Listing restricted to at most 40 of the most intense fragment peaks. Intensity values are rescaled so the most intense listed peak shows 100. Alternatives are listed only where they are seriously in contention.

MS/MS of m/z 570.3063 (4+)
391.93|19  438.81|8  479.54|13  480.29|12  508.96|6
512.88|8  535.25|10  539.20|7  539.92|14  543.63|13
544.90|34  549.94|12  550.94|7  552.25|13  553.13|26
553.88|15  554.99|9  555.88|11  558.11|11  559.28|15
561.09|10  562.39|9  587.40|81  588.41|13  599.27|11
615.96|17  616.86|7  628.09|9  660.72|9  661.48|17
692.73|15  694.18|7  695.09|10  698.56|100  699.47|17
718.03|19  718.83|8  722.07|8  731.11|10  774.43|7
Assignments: none made
Leading candidate: none found
Measured neutral mass: 2277.196 Da

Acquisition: Proteolysis was carried out with trypsin. Peptide fragmentation: CID. Fragments were measured at unit resolution, so match them within 0.5 m/z.